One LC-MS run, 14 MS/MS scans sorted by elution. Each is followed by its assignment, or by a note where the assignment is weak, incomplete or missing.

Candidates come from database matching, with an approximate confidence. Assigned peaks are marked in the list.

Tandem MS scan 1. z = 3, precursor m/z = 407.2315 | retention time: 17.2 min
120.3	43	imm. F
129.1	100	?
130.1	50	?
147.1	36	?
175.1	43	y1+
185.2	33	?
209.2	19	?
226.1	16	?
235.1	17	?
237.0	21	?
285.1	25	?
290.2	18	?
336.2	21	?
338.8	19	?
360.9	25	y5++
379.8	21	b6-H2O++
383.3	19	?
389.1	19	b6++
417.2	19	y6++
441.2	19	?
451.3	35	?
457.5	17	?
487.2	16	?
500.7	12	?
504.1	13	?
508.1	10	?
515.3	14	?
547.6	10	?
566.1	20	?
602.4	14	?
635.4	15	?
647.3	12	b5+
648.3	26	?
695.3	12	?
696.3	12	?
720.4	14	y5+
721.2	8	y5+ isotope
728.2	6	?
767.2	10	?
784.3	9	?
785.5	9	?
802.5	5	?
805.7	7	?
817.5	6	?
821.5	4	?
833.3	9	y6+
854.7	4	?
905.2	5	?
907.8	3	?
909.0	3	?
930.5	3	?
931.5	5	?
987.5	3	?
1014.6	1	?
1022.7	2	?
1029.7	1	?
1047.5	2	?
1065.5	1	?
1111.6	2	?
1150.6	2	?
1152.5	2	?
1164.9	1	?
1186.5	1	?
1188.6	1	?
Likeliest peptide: EKELFERLR
Assignment confidence: weak

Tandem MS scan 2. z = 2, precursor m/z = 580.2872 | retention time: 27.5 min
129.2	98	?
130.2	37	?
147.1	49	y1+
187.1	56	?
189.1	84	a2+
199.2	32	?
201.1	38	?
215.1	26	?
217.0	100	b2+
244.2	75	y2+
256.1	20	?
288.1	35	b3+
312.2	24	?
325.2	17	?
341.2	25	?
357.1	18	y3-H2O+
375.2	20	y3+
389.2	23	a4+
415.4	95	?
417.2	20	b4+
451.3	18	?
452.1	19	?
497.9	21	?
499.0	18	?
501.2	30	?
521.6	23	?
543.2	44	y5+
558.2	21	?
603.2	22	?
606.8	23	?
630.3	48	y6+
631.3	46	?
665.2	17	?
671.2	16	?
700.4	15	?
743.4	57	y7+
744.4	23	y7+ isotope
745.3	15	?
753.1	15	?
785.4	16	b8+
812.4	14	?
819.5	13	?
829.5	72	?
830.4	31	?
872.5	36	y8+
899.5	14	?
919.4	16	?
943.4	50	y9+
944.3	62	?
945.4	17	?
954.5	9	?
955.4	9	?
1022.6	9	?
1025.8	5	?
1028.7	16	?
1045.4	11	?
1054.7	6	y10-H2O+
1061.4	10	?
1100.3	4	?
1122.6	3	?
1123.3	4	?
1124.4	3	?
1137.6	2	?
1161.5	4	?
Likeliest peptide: SEAEISPAMPK
Assignment confidence: very strong

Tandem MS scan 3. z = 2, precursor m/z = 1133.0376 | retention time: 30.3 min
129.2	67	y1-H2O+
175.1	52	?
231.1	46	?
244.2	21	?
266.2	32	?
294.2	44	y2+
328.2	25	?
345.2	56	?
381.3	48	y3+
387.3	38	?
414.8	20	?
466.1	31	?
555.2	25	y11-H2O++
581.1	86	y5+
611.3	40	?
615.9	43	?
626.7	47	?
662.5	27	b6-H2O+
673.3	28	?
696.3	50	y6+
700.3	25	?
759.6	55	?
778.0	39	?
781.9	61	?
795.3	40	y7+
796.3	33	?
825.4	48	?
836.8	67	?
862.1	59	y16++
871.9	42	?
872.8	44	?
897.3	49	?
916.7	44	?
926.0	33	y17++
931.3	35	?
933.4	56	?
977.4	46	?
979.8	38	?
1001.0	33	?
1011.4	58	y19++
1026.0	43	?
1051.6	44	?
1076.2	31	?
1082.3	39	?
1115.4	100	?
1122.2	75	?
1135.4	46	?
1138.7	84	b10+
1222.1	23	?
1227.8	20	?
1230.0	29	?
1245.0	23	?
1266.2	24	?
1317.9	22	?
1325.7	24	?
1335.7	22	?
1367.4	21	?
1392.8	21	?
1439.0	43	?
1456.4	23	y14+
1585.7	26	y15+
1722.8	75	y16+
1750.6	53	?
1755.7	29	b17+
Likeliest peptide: LMGIKHEEEAGTSSVDAESFK
Assignment confidence: very strong

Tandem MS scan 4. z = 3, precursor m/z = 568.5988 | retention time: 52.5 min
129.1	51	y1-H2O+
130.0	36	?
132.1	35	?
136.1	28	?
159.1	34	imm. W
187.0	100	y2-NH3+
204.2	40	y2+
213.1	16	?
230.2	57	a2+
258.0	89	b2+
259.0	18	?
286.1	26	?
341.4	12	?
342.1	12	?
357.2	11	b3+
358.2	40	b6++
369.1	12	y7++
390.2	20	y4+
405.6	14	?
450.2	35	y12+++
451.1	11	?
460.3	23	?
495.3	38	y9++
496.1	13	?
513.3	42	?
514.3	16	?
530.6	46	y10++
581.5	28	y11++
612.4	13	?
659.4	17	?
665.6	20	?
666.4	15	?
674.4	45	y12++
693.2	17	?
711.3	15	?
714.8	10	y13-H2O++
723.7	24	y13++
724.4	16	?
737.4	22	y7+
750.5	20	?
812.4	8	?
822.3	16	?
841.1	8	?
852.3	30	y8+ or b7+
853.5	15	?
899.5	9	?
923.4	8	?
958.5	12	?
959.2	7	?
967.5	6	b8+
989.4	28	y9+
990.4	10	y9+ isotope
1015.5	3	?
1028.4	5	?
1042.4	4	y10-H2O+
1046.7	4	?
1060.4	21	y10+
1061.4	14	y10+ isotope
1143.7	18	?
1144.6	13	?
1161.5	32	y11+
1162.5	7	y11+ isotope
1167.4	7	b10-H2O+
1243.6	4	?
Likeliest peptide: AWVWTAHDFAEGEGK
Assignment confidence: very strong

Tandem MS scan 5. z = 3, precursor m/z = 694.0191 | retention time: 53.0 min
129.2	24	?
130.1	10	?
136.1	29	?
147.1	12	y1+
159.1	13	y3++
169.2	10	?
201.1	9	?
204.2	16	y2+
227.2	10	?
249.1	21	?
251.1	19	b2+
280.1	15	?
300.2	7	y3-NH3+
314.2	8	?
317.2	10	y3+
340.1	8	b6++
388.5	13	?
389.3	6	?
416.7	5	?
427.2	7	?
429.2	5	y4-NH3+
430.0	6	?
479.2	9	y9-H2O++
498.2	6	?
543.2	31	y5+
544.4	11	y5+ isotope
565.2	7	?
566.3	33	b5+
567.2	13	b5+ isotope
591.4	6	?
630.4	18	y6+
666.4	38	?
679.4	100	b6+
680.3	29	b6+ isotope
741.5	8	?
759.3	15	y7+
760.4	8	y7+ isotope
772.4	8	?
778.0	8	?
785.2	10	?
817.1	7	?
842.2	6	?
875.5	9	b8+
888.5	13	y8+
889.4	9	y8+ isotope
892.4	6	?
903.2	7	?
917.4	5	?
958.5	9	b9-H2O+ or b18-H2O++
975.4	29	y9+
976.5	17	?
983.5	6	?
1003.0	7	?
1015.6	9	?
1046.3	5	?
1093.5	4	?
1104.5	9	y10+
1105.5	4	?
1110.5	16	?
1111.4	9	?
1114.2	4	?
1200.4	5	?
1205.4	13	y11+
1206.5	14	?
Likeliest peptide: HLISDIPVTESEESPELGK
Assignment confidence: very strong

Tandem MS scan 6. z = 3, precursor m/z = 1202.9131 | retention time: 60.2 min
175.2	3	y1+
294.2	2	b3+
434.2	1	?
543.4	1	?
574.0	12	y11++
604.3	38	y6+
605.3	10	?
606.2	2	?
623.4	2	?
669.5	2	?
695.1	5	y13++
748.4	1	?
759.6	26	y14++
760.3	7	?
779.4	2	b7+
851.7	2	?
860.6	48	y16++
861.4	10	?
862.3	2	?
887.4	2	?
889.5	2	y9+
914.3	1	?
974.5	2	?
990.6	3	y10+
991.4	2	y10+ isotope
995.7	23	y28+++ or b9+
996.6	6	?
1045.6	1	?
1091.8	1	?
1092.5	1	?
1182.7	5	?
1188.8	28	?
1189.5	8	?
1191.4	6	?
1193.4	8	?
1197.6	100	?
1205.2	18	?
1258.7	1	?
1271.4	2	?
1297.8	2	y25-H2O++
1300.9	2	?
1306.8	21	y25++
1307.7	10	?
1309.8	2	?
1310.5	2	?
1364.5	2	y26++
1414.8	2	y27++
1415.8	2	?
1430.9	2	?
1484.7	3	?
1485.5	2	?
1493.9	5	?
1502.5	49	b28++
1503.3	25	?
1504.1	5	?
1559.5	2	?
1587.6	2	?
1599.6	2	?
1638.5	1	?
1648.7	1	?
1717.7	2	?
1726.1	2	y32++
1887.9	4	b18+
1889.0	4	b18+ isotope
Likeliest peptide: VGHVTERTDASNASSFLDSDELERTGIDLGTTGR
Assignment confidence: very strong

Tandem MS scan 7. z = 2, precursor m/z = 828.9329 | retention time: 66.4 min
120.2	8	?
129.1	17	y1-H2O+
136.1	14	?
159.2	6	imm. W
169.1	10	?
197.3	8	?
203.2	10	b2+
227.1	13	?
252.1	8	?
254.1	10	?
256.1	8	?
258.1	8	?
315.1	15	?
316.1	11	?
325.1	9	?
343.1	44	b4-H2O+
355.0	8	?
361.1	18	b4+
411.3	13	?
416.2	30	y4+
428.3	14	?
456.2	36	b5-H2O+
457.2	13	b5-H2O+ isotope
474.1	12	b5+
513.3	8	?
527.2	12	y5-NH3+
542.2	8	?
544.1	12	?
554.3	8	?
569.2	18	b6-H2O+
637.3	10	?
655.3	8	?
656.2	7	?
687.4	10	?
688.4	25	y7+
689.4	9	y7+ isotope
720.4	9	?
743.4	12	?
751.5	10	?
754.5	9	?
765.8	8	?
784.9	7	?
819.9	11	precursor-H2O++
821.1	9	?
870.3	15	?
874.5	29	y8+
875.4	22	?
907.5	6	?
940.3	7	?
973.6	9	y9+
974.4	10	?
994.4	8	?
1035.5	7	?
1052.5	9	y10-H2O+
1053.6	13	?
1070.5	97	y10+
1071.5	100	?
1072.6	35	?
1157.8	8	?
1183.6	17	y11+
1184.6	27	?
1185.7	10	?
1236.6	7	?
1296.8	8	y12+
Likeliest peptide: SDGTILPVWGSQPTAK
Assignment confidence: very strong

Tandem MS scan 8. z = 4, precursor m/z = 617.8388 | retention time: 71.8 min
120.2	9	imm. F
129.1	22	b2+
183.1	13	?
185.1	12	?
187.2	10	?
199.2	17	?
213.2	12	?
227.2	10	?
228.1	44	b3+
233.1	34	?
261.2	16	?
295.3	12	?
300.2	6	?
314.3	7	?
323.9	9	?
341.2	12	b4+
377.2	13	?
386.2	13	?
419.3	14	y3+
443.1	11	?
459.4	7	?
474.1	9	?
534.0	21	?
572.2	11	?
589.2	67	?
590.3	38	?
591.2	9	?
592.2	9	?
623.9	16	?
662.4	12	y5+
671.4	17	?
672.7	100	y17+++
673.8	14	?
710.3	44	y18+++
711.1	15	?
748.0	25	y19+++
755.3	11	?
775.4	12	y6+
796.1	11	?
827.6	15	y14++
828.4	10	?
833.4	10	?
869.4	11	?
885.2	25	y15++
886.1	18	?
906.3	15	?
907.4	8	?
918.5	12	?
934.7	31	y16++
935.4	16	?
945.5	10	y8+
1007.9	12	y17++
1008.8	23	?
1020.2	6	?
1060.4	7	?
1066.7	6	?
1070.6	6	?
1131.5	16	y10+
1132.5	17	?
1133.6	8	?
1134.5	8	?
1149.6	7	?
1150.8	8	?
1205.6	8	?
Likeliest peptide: GAVIIFVDKQEHADGLLKDLMR
Assignment confidence: very strong

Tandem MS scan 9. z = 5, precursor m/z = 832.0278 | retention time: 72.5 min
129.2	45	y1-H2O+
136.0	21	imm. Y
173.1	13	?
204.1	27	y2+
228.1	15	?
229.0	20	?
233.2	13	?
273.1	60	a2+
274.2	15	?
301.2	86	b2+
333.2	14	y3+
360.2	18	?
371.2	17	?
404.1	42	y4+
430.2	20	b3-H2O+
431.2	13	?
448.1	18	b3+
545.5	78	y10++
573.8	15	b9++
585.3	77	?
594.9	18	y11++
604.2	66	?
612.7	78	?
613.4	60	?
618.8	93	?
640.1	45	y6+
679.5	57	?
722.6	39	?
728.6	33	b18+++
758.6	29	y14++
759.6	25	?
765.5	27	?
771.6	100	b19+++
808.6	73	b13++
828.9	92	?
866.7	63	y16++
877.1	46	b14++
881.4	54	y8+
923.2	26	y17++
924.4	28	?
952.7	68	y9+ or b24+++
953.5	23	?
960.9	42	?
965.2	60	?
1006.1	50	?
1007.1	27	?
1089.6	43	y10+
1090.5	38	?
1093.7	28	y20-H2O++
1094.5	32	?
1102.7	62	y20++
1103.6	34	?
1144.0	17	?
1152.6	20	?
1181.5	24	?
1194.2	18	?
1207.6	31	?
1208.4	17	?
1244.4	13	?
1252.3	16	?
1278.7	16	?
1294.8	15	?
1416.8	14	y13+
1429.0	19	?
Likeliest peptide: HYFIEVNSRLQVEHTVTEEITDVDLVHAQIHVAEGK
Assignment confidence: very strong

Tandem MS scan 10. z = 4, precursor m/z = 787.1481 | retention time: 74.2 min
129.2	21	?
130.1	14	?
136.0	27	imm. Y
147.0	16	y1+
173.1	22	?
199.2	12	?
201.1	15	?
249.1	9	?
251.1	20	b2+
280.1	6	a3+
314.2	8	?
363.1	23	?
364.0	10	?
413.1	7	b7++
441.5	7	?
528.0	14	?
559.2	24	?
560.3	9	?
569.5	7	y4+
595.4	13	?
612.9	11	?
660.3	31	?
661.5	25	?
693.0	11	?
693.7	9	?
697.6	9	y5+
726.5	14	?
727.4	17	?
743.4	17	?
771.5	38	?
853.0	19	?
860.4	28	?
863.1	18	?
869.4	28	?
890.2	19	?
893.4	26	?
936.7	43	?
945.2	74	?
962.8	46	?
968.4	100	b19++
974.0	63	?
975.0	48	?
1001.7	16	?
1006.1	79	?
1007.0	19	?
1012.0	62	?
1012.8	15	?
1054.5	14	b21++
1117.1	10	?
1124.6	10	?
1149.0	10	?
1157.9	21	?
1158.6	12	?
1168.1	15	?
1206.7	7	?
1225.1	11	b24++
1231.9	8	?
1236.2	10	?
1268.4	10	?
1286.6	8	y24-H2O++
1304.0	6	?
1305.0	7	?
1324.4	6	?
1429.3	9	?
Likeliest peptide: IHGTFHMQKLAGNSAASSPNGQTLQKMYK
Assignment confidence: strong

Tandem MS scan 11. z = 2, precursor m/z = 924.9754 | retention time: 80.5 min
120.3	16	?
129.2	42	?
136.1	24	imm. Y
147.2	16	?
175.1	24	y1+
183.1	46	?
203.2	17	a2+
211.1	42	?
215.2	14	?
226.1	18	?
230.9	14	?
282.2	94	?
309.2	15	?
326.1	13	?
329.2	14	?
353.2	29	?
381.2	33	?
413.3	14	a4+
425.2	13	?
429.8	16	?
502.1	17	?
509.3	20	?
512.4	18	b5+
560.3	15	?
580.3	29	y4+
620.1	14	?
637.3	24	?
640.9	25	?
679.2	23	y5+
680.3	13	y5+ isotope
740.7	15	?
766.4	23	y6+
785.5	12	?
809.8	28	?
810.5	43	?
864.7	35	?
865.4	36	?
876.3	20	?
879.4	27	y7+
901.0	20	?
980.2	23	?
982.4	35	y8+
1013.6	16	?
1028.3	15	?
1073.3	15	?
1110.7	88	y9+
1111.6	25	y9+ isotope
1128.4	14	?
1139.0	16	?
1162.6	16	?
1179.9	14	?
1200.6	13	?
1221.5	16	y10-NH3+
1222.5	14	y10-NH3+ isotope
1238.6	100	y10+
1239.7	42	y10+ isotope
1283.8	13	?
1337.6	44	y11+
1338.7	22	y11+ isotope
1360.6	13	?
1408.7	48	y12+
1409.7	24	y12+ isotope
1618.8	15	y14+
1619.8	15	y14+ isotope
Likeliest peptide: MVPLAVQQCLSVYNQR
Assignment confidence: very strong

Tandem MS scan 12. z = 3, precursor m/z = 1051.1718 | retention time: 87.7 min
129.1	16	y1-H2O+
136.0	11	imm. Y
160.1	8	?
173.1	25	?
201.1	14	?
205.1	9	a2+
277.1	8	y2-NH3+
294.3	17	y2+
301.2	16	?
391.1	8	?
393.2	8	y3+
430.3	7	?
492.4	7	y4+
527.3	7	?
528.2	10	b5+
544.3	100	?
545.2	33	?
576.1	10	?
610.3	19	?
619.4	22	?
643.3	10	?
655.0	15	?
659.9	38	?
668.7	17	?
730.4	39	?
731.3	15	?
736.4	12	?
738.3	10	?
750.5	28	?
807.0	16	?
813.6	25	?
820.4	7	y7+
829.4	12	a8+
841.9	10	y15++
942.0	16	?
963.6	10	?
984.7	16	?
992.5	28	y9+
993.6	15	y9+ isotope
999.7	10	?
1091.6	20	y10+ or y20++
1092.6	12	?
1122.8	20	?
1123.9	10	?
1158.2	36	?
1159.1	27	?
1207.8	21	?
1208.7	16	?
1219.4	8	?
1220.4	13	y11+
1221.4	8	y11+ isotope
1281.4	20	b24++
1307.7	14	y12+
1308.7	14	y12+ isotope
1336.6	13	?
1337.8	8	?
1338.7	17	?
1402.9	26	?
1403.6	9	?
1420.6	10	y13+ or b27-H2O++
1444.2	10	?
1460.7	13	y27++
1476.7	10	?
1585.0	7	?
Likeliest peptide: MTPPTAEEIGHCDSVYLSEVGDTQVVVFK
Assignment confidence: strong

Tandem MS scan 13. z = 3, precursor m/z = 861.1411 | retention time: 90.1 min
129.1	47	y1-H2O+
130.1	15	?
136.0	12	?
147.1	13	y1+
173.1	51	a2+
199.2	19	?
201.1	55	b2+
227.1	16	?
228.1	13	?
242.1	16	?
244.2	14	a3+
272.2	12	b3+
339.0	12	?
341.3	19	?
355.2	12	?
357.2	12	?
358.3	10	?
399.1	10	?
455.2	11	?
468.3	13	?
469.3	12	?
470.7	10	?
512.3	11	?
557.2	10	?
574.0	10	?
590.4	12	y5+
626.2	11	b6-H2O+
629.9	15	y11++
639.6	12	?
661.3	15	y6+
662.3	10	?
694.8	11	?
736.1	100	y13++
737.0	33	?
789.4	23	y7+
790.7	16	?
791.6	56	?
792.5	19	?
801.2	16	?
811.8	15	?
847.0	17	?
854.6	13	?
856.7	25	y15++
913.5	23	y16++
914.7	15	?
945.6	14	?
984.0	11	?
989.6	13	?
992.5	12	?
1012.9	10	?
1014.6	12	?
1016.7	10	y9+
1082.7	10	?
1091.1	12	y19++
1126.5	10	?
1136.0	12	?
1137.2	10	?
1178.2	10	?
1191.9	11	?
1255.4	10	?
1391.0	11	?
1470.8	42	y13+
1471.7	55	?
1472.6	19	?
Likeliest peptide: SLAEENLLLQPDLENLKATLTQK
Assignment confidence: very strong

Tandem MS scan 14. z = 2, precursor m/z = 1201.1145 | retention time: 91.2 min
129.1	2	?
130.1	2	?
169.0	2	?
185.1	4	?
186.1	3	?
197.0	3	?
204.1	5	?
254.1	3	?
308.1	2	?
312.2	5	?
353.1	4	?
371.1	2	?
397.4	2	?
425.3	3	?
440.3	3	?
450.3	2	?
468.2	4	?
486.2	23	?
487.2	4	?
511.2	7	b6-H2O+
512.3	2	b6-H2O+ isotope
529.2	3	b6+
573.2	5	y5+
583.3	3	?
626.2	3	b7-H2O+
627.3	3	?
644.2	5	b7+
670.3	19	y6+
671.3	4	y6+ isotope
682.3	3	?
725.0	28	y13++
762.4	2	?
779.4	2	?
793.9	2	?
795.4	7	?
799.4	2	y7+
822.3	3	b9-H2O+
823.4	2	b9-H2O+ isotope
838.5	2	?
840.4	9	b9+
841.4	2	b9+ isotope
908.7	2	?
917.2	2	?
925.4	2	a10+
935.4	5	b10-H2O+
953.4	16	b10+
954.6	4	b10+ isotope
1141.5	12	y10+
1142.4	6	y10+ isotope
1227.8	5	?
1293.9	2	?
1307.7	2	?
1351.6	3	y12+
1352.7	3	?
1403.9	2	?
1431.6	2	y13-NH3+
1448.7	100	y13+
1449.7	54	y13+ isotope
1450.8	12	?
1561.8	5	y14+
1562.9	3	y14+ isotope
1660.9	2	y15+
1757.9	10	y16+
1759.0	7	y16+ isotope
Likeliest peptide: ASPSSVDPVIPPIPMNEPPPGFR
Assignment confidence: very strong

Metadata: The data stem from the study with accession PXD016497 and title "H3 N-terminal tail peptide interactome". Biological source: Xenopus laevis. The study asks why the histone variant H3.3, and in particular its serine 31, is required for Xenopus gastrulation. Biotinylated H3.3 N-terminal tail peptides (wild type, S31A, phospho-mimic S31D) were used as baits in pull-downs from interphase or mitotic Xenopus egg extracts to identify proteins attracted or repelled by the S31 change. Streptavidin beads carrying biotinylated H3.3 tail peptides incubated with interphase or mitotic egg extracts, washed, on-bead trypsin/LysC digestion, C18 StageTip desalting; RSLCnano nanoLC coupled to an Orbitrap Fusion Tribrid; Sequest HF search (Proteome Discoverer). Conditions of this sample: material: egg extract; extract: biotinylated H3.3 N-terminal tail peptide pull-down, streptavidin beads. For digestion, trypsin was used. Acquired with HCD fragmentation. Fragments were measured at unit resolution, so match them within 0.5 m/z.